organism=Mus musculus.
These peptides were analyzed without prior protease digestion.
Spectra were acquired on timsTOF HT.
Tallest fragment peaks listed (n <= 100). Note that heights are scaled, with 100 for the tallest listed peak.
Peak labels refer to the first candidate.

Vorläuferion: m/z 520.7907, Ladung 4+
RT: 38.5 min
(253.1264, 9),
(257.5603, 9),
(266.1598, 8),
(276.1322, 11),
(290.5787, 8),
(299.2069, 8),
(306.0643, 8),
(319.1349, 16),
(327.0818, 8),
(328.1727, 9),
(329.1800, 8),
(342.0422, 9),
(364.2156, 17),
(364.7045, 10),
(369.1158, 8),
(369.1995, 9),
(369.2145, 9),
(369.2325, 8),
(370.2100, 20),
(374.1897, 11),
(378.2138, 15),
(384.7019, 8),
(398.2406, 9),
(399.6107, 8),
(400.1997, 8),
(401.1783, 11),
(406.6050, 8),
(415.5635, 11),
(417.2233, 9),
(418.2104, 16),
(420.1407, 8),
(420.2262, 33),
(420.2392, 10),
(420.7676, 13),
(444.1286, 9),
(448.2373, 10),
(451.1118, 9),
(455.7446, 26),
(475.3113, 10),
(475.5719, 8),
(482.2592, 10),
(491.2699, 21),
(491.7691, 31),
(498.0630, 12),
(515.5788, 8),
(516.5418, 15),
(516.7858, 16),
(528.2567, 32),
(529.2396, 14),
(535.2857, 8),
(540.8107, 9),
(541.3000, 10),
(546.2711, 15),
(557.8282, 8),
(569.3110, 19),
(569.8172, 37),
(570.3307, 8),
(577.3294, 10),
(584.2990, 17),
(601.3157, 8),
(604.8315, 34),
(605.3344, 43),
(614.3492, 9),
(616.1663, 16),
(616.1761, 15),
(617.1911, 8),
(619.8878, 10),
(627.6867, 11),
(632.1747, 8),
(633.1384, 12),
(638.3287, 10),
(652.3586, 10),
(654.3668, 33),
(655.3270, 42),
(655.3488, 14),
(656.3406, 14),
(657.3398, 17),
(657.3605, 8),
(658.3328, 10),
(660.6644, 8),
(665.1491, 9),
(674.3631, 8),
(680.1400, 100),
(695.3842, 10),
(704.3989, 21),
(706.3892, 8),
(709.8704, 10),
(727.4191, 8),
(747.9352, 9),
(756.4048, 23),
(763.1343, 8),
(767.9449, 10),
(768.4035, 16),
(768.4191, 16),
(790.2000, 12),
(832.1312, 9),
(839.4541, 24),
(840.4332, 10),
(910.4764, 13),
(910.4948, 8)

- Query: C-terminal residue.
  Histidine, H.

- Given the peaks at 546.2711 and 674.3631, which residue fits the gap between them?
  Peak-to-peak difference 128.0920; matches lysine (K), residue mass 128.0950.

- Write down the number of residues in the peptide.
  20 residues.

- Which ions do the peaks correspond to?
  y2 = 319.1349, y4 = 584.2990, y5 = 655.3270, y5^2 = 328.1727, y6 = 768.4191, y7 = 839.4541, y7^2 = 420.2262, y8 = 910.4948, y8^2 = 455.7446, y9^2 = 491.2699, y10^2 = 540.8107, y11^2 = 569.3110, y12^2 = 604.8315, y13^2 = 654.3668, y15^2 = 767.9449, y18^3 = 627.6867, b4 = 418.2104, b5 = 546.2711, b6 = 674.3631, y14-NH3^2 = 695.3842, b3-H2O = 253.1264, b4-H2O = 400.1997, b4-NH3 = 401.1783, b5-H2O = 528.2567, b5-NH3 = 529.2396, b6-H2O = 656.3406, b6-NH3 = 657.3398, b7-NH3 = 756.4048, b7-H2O^2 = 378.2138, b10-H2O^2 = 491.7691, b12-NH3^2 = 577.3294, b15-H2O^2 = 704.3989, precursor-NH3^4 = 516.5418, int(HK) = 266.1598, int(FQ) = 276.1322, y12^2 iso1 = 605.3344

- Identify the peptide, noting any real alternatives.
    QAAFQKVVAGVAAALAHKYH - 99%